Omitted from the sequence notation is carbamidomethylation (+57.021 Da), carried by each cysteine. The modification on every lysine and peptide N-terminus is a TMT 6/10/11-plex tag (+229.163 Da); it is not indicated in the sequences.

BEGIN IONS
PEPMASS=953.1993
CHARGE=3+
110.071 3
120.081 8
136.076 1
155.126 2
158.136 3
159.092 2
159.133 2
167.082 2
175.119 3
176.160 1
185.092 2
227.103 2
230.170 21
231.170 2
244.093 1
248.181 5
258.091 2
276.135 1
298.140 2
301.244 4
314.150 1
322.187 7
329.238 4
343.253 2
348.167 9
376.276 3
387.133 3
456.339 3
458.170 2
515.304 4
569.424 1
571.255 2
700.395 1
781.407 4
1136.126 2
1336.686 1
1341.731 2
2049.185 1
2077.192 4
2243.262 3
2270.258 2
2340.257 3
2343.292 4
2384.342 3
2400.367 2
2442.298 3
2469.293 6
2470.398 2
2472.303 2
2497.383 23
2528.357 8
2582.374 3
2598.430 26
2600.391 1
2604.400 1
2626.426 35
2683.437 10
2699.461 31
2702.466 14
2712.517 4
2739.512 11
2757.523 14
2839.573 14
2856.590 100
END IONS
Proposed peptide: none found

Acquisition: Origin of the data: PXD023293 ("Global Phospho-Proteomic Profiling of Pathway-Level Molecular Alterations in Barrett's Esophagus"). Organism(s): Homo sapiens. The sample: material: esophageal biopsy; multiplexed: Barrett's esophagus, paired adjacent normal and non-Barrett's control biopsies. Cleaved with trypsin. MS/MS acquired on Q Exactive HF-X. The peak lists were processed by MaxQuant, which moves fragments of known charge to their 1+ m/z.